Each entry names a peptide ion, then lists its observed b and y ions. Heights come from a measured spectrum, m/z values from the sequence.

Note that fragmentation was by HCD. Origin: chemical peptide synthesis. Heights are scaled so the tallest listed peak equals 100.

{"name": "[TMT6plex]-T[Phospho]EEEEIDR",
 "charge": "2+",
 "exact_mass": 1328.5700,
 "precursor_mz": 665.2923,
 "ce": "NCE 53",
 "peaks": {"175.12": [100.0, "y1"], "290.15": [9.0, "y2"], "403.23": [10.0, "y3"], "411.18": [2.0, "b1"], "532.27": [7.0, "y4"], "540.23": [1.0, "b2"], "661.32": [5.0, "y5"], "790.36": [2.0, "y6"], "919.40": [1.0, "y7"]}}

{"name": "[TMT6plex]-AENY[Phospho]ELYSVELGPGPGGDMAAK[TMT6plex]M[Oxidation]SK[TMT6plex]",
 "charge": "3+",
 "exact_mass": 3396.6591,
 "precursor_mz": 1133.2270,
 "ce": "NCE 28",
 "peaks": {"301.21": [10.0, "b1"], "376.28": [20.0, "y1"], "430.25": [14.0, "b2"], "463.31": [7.0, "y2"], "610.34": [8.0, "y3"], "620.86": [46.0, "y7++"], "678.38": [8.0, "y8++"], "706.89": [8.0, "y9++"], "783.92": [32.0, "y11++"], "787.32": [5.0, "b4"], "812.43": [6.0, "y12++"], "860.96": [100.0, "y13++"], "889.47": [90.0, "y14++"], "916.37": [13.0, "b5"], "946.01": [39.0, "y15++"], "1010.53": [21.0, "y16++"], "1029.45": [25.0, "b6"], "1060.07": [7.0, "y17++"], "1103.58": [17.0, "y18++"], "1192.51": [20.0, "b7"], "1507.66": [10.0, "b10"], "1620.74": [8.0, "b11"]}}

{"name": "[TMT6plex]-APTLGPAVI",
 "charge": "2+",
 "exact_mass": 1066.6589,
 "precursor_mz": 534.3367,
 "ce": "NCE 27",
 "peaks": {"132.10": [5.8, "y1"], "231.17": [20.9, "y2"], "301.21": [2.3, "b1"], "399.26": [5.8, "y4"], "456.28": [3.5, "y5"], "499.31": [7.0, "b3"], "612.39": [27.9, "b4"], "669.41": [100.0, "b5"], "670.41": [19.8, "y7"], "837.50": [97.7, "b7"], "936.57": [8.1, "b8"]}}

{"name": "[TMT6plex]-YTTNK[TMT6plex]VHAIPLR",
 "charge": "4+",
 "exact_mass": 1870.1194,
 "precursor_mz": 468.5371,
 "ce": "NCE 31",
 "peaks": {"175.12": [12.0, "y1"], "193.13": [2.0, "y3++"], "288.20": [1.0, "y2"], "353.72": [18.0, "y6++"], "385.26": [43.0, "y3"], "393.23": [2.0, "b1"], "434.92": [44.0, "b7+++"], "458.60": [31.0, "b8+++"], "493.64": [1.0, "y11+++"], "494.28": [5.0, "b2"], "496.30": [13.0, "b9+++"], "498.34": [21.0, "y4"], "533.82": [70.0, "b5++"], "566.34": [2.0, "b11+++"], "569.38": [60.0, "y5"], "581.88": [1.0, "y8++"], "583.35": [100.0, "b6++"], "595.33": [5.0, "b3"], "638.91": [1.0, "y9++"], "651.88": [6.0, "b7++"], "687.40": [4.0, "b8++"], "706.44": [20.0, "y6"], "709.37": [1.0, "b4"], "743.94": [2.0, "b9++"], "805.50": [1.0, "y7"]}}

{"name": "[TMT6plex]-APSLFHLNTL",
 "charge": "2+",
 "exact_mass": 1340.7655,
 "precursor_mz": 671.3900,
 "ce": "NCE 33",
 "peaks": {"233.15": [4.0, "y2"], "301.21": [11.0, "b1"], "347.19": [2.0, "y3"], "441.76": [100.0, "b6++"], "460.28": [1.0, "y4"], "485.29": [3.0, "b3"], "498.30": [40.0, "b7++"], "555.32": [58.0, "b8++"], "597.34": [29.0, "y5"], "598.38": [20.0, "b4"], "605.84": [20.0, "b9++"], "745.44": [74.0, "b5"], "882.50": [16.0, "b6"], "995.59": [4.0, "b7"], "1041.57": [3.0, "y9"]}}

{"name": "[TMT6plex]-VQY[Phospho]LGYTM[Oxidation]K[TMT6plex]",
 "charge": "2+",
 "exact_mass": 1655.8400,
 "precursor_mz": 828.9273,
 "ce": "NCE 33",
 "peaks": {"329.24": [100.0, "b1"], "376.28": [53.0, "y1"], "457.30": [58.0, "b2"], "523.31": [9.0, "y2"], "624.36": [12.0, "y3"], "700.33": [48.0, "b3"], "787.42": [14.0, "y4"], "813.41": [39.0, "b4"], "844.44": [20.0, "y5"], "870.43": [19.0, "b5"], "957.53": [11.0, "y6"], "1033.50": [26.0, "b6"], "1134.54": [13.0, "b7"], "1200.56": [5.0, "y7"], "1328.62": [5.0, "y8"]}}

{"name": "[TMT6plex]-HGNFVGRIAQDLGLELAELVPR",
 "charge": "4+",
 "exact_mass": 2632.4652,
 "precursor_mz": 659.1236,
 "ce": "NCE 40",
 "peaks": {"175.12": [19.1, "y1"], "184.12": [1.1, "b1++"], "269.65": [6.7, "b3++"], "272.17": [42.7, "y2"], "343.18": [7.9, "b4++"], "367.23": [12.4, "b1"], "371.24": [20.2, "y3"], "392.72": [1.1, "b5++"], "424.25": [3.4, "b2"], "475.59": [5.6, "b11+++"], "484.32": [42.7, "y4"], "499.28": [5.6, "b7++"], "532.29": [1.1, "b13+++"], "538.29": [11.2, "b3"], "555.82": [2.2, "b8++"], "591.34": [5.6, "b9++"], "613.37": [46.1, "y5"], "655.37": [9.0, "b10++"], "684.40": [65.2, "y6"], "712.88": [100.0, "b11++"], "756.42": [2.2, "y21+++"], "769.43": [18.0, "b12++"], "784.43": [11.2, "b5"], "797.49": [29.2, "y7"], "797.94": [95.5, "b13++"], "854.48": [20.2, "b14++"], "919.00": [33.7, "b15++"], "925.53": [2.2, "y17++"], "926.53": [22.5, "y8"], "975.54": [4.5, "b16++"], "1039.61": [2.2, "y9"], "1096.64": [5.6, "y10"], "1181.67": [1.1, "b9"], "1523.84": [2.2, "y14"]}}

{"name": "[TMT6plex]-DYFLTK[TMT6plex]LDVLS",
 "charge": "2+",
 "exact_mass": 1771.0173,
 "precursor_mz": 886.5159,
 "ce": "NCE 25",
 "peaks": {"219.13": [2.0, "y2"], "345.20": [8.0, "b1"], "508.26": [4.0, "b2"], "613.86": [7.0, "b6++"], "655.33": [4.0, "b3"], "670.40": [14.0, "b7++"], "727.92": [100.0, "b8++"], "768.41": [6.0, "b4"], "777.45": [60.0, "b9++"], "833.99": [96.0, "b10++"], "869.46": [4.0, "b5"], "903.57": [5.0, "y6"], "1004.62": [6.0, "y7"], "1117.70": [3.0, "y8"], "1427.83": [6.0, "y10"]}}

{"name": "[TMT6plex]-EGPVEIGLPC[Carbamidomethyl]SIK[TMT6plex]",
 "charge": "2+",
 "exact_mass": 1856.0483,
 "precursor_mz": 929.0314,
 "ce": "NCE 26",
 "peaks": {"359.21": [40.0, "b1"], "376.28": [40.0, "y1"], "741.40": [40.0, "b5"], "833.48": [100.0, "y5"], "854.48": [40.0, "b6"], "1003.58": [40.0, "y7"], "1024.59": [60.0, "b8"], "1116.66": [20.0, "y8"]}}

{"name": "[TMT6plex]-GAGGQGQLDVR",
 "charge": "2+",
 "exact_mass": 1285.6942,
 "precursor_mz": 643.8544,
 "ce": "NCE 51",
 "peaks": {"175.12": [76.0, "y1"], "274.19": [100.0, "y2"], "287.19": [17.0, "b1"], "358.23": [12.0, "b2"], "389.21": [2.0, "y3"], "415.25": [16.0, "b3"], "472.27": [27.0, "b4"], "600.33": [16.0, "b5"], "657.35": [12.0, "b6"], "687.38": [1.0, "y6"], "785.41": [6.0, "b7"]}}

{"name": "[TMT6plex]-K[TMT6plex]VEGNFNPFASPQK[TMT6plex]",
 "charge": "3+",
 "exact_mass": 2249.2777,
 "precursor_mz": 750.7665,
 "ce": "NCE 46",
 "peaks": {"294.22": [18.0, "b1++"], "301.20": [9.0, "y3++"], "343.75": [11.0, "b2++"], "376.28": [84.0, "y1"], "408.27": [38.0, "b3++"], "436.78": [36.0, "b4++"], "493.81": [99.0, "b5++"], "504.33": [38.0, "y2"], "567.34": [23.0, "b6++"], "587.43": [47.0, "b1"], "601.39": [100.0, "y3"], "624.36": [53.0, "b7++"], "672.89": [2.0, "b8++"], "686.50": [13.0, "b2"], "688.42": [34.0, "y4"], "759.46": [20.0, "y5"], "815.54": [13.0, "b3"], "872.56": [9.0, "b4"], "906.52": [5.0, "y6"], "986.60": [36.0, "b5"], "1003.58": [7.0, "y7"], "1133.67": [6.0, "b6"], "1247.71": [10.0, "b7"]}}

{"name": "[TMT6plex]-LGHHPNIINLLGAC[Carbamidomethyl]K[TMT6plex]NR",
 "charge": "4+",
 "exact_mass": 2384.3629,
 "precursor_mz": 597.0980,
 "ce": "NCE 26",
 "peaks": {"175.12": [7.5, "y1"], "337.70": [30.0, "b4++"], "343.25": [5.0, "b1"], "400.28": [10.0, "b2"], "443.25": [20.0, "b6++"], "467.76": [15.0, "y6++"], "499.79": [12.5, "b7++"], "524.30": [17.5, "y7++"], "537.33": [97.5, "b3"], "556.33": [5.0, "b8++"], "571.33": [45.0, "y13+++"], "580.84": [15.0, "y8++"], "613.35": [10.0, "b9++"], "617.02": [10.0, "y14+++"], "637.86": [62.5, "y9++"], "669.90": [7.5, "b10++"], "674.39": [70.0, "b4"], "694.41": [72.5, "y10++"], "750.95": [40.0, "y11++"], "807.97": [40.0, "y12++"], "856.50": [100.0, "y13++"], "934.51": [10.0, "y6"], "1047.59": [7.5, "y7"], "1274.72": [5.0, "y9"]}}

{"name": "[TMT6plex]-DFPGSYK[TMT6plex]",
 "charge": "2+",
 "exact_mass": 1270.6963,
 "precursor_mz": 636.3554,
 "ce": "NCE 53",
 "peaks": {"345.20": [100.0, "b1"], "376.28": [13.0, "y1"], "492.27": [9.0, "b2"], "539.34": [4.0, "y2"], "589.32": [2.0, "b3"], "626.37": [2.0, "y3"], "646.34": [3.0, "b4"], "683.39": [3.0, "y4"], "780.45": [3.0, "y5"]}}